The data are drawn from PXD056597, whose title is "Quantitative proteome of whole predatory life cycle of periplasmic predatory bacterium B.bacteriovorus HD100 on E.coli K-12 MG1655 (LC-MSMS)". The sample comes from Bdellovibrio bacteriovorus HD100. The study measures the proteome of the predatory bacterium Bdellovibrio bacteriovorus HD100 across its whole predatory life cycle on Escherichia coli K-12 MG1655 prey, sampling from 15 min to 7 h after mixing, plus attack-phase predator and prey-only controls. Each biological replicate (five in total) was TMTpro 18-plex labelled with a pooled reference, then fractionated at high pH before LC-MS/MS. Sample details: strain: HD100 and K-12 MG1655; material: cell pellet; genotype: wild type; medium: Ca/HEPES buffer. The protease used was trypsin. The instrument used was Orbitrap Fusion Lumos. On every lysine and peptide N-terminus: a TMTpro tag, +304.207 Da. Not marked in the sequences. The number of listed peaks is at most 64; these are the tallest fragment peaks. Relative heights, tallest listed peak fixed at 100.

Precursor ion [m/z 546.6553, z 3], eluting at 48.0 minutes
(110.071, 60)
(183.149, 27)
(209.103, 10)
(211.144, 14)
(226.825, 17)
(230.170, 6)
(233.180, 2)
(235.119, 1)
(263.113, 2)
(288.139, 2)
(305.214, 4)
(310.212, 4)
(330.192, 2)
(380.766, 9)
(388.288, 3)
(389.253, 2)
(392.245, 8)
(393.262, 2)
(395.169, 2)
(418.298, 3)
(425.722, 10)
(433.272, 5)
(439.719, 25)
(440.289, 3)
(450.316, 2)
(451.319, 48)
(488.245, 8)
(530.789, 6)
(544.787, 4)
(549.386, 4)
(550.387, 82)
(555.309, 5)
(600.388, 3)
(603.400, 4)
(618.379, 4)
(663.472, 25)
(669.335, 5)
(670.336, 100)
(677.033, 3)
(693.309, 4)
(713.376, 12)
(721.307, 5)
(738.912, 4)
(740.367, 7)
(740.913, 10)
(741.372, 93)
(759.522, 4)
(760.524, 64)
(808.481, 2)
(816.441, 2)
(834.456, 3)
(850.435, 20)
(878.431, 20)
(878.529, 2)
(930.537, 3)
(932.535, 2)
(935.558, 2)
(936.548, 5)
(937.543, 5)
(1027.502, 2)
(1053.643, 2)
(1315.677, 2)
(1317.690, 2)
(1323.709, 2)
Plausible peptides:
* SYDAHPIVK (favoured)
* SYDAHPLVK (outside chance)
Leucine and isoleucine cannot be told apart here.
Peak identities, taking the likeliest candidate:
451.32 y1
550.39 y2
663.47 y3
760.52 y4
380.77 y4++
392.25 b1
555.31 b2
670.34 b3
741.37 b4
878.43 b5
439.72 b5++
488.25 b6++
544.79 b7++
713.38 a4
850.44 a5
183.15 PI-CO internal
209.10 AH internal
211.14 PI internal
235.12 HP internal
310.21 PIV internal
110.07 H immonium
305.21 cleaved tag